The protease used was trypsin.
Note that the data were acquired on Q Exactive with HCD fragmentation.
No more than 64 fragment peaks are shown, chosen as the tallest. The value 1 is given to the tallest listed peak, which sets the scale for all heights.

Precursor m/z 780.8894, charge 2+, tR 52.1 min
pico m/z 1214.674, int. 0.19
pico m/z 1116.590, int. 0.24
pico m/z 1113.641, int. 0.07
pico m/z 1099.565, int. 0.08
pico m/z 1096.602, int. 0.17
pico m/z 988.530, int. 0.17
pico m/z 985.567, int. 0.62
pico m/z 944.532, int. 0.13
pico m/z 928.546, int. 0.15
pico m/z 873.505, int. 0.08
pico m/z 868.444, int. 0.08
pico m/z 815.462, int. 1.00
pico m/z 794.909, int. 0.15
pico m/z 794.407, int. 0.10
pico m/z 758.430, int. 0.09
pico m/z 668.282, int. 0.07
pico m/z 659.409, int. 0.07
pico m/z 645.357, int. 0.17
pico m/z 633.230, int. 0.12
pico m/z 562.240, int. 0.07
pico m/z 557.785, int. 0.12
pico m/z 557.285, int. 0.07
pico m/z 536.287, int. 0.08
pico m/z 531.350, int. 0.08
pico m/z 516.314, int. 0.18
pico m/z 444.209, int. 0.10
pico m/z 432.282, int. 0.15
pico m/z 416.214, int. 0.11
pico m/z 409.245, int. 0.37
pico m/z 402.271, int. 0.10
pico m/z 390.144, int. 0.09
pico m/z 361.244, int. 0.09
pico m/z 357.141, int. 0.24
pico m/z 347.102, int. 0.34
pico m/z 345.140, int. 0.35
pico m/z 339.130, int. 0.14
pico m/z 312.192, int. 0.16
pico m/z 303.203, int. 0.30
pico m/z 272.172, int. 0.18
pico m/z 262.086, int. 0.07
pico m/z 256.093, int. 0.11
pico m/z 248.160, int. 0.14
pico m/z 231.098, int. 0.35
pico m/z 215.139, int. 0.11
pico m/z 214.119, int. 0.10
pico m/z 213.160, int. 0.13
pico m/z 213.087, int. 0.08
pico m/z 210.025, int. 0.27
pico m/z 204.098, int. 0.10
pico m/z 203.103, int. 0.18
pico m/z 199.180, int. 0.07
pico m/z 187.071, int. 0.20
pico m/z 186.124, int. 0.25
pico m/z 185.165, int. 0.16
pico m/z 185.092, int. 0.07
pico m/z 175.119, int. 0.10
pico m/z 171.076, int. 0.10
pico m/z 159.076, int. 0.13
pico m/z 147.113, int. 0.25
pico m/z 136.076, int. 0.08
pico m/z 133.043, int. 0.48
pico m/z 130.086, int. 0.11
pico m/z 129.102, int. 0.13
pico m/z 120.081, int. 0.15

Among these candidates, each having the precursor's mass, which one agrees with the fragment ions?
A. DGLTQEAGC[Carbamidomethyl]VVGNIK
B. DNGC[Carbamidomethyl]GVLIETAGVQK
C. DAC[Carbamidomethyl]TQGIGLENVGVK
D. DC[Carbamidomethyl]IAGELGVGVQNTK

Candidate C. Compare the matched b and y ions: 1 for A, 1 for B, 12 for C and 2 for D.

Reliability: firm, 99%
What each peak is: 129.102: y1-H2O | 130.086: y1-NH3 | 133.043: imm(C(cam)) | 147.113: y1 | 159.076: a2 | 187.071: b2 | 303.203: y3 | 347.102: b3 | 390.144: int C[Carbamidomethyl]TQ | 402.271: y4 | 516.314: y5 | 633.230: b6 | 645.357: y6 | 815.462: y8 | 928.546: y9 | 985.567: y10 | 1096.602: y11-NH3 | 1214.674: y12